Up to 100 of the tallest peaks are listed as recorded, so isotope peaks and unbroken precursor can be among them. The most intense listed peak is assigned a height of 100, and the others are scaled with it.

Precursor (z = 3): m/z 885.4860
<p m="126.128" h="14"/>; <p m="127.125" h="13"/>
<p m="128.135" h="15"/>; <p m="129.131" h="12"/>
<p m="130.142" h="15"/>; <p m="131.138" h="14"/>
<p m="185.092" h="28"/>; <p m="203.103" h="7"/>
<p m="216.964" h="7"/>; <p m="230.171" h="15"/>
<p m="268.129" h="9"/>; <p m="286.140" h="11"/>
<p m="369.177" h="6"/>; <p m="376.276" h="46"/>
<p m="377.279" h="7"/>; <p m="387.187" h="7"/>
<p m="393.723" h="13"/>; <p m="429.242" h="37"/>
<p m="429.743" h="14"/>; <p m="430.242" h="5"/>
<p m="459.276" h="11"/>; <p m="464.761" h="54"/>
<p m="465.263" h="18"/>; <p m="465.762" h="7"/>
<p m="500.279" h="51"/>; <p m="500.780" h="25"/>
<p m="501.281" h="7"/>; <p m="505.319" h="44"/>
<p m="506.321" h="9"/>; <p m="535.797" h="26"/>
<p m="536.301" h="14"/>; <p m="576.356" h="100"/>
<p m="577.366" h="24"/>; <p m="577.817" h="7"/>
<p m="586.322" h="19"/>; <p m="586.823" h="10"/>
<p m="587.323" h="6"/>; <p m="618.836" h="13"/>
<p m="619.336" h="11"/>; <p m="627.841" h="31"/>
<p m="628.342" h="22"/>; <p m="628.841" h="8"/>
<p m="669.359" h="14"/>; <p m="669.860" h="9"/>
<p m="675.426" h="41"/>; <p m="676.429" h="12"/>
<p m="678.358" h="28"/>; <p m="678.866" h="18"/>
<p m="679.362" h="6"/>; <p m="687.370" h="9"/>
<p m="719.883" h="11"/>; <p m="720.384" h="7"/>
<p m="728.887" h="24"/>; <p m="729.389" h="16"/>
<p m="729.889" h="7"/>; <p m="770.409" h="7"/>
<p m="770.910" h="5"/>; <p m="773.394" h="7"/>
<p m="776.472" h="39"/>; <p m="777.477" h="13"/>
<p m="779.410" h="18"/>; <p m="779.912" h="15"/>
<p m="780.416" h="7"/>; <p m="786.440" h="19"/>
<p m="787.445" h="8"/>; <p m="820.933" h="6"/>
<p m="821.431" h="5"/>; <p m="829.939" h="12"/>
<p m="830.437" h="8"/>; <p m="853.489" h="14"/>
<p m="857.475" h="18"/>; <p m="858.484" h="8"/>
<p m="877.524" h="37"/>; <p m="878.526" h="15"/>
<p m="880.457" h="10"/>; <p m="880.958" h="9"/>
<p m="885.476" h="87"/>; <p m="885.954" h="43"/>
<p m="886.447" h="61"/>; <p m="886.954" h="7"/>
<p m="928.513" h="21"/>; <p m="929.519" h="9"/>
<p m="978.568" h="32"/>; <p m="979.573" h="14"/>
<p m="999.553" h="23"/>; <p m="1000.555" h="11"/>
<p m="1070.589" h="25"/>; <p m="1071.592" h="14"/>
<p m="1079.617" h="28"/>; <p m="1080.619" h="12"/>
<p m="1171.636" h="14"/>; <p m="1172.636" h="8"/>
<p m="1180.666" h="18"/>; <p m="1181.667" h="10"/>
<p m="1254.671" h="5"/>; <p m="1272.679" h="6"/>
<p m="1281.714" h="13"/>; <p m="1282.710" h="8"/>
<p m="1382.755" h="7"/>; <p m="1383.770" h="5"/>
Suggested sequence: (tmt)-TQPMVAAAATTTTTTTTTVAEK(tmt) - 99%
Elemental formula: C107[13C]8H198N26[15N]2O40S; Monoisotopic mass: 2653.4250 Da; Share of listed intensity explained: 49%; Backbone bonds with an ion: 19 of 21; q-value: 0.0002; Source protein: Methyl-CpG-binding protein 2 (Mecp2, Q00566); Location: 434-455; Measured neutral mass: 2653.436 Da
Peak identities:
| m/z | ion |
|---|---|
| 126.128 | tag reporter |
| 127.125 | tag reporter |
| 128.135 | tag reporter |
| 129.131 | tag reporter |
| 130.142 | tag reporter |
| 131.138 | tag reporter |
| 185.092 | int. TT-H2O |
| 203.103 | int. TT |
| 230.171 | cleaved tag |
| 376.276 | y1 |
| 377.279 | y1 13C |
| 459.276 | b2 |
| 505.319 | y2 |
| 506.321 | y2 13C |
| 576.356 | y3 |
| 669.359 | b4-H2O |
| 675.426 | y4 |
| 676.429 | y4 13C |
| 687.370 | b4 |
| 776.472 | y5 |
| 777.477 | y5 13C |
| 786.440 | b5 |
| 787.445 | b5 13C |
| 857.475 | b6 |
| 858.484 | b6 13C |
| 877.524 | y6 |
| 878.526 | y6 13C |
| 928.513 | b7 |
| 929.519 | b7 13C |
| 978.568 | y7 |
| 979.573 | y7 13C |
| 999.553 | b8 |
| 1000.555 | b8 13C |
| 1070.589 | b9 |
| 1071.592 | b9 13C |
| 1079.617 | y8 |
| 1080.619 | y8 13C |
| 1171.636 | b10 |
| 1172.636 | b10 13C |
| 1180.666 | y9 |
| 1181.667 | y9 13C |
| 1254.671 | b11-H2O |
| 1272.679 | b11 |
| 1281.714 | y10 |
| 1282.710 | y10 13C |
| 1382.755 | y11 |

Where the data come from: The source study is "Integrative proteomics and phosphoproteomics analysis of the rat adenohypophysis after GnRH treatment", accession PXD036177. Sample from Rattus norvegicus. Sample conditions: material: adenohypophysis; multiplexed conditions: negative control and GnRH (gonadorelin) treated. Proteins were digested with trypsin. Data were collected with HCD fragmentation on Q Exactive HF.